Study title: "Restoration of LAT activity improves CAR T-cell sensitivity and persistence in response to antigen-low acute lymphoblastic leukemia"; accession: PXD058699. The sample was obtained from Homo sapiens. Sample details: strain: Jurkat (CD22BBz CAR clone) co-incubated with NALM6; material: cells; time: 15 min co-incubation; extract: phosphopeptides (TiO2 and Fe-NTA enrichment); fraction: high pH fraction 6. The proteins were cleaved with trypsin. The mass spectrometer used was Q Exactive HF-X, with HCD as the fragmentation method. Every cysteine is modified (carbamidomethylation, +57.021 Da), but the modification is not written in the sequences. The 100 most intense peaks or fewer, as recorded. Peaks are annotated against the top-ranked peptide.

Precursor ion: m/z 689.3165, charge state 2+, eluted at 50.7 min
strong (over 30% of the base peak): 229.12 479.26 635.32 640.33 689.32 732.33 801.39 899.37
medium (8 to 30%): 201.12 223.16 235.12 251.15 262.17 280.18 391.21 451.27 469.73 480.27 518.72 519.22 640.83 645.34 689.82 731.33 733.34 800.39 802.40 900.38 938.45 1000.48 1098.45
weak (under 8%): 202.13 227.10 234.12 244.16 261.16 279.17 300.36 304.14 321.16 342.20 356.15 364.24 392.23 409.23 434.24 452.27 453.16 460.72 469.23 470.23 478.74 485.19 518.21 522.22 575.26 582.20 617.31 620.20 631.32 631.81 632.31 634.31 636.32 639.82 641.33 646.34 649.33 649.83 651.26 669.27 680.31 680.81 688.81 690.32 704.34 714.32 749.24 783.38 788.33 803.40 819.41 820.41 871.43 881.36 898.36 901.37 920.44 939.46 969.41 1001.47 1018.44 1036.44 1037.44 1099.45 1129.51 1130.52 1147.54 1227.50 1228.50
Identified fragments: y(2) +EK(+4) at 280.18; y(3) +E at 409.23; y(5) +PE at 635.32; y(7) +PS(ph) at 899.37; y(8) +H at 1036.44; y(8)++ at 518.72; y(9)++ +L at 575.26; b(2) +DL at 229.12; b(3) +L at 342.20; b(4) +H at 479.26; b(8) at 969.41; b(9) +E at 1098.45; b(10) +E at 1227.50; y(2)-H2O at 262.17; y(3)-H2O at 391.21; y(5)-H2O at 617.31; y(6)-H3PO4 at 704.34; y(7)-H3PO4 at 801.39; y(7)-H2O at 881.36; y(8)-H3PO4 at 938.45; y(8)-H3PO4++ at 469.73; b(6)-H3PO4 at 645.34; b(8)-H3PO4 at 871.43; b(9)-H3PO4 at 1000.48; b(10)-H3PO4 at 1129.51; a(2) at 201.12; a(4) at 451.27; parent-H3PO4++ at 640.33; parent-H2O++ at 680.31; parent++ at 689.32; int. LH-CO at 223.16; int. PE at 227.10; int. HP at 235.12; int. LH at 251.15; int. PEE at 356.15; int. LLH at 364.24; int. PEEE at 485.19; int. PS(ph)PEE at 620.20; int. PS(ph)PEEE at 749.24; a(2) iso1 at 202.13; a(4) iso1 at 452.27; y(8)-H3PO4++ iso1 at 470.23; b(4) iso1 at 480.27; y(8)++ iso1 at 519.22; y(5) iso1 at 636.32; parent-H3PO4++ iso1 at 640.83; parent-H3PO4++ iso2 at 641.33; b(6)-H3PO4 iso1 at 646.34; parent-H2O++ iso1 at 680.81; parent++ iso1 at 689.82; parent++ iso2 at 690.32; y(7)-H3PO4 iso1 at 802.40; y(7)-H3PO4 iso2 at 803.40; y(7) iso1 at 900.38; y(7) iso2 at 901.37; y(8)-H3PO4 iso1 at 939.46; b(9)-H3PO4 iso1 at 1001.47; y(8) iso1 at 1037.44; b(9) iso1 at 1099.45; b(10)-H3PO4 iso1 at 1130.52; b(10) iso1 at 1228.50
Leading candidate: DLLHPS(ph)PEEEK(+4)
Reliability: 0.99
Mods: phosphorylation on S6 and a SILAC label on K11
Molecular formula: C56H85[2H]4N14O24P
Theoretical neutral mass: 1376.6163 Da
Bond coverage: 7 of 10
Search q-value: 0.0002
Source protein: Small ribosomal subunit protein eS27 (RPS27, P42677)
Organism: Homo sapiens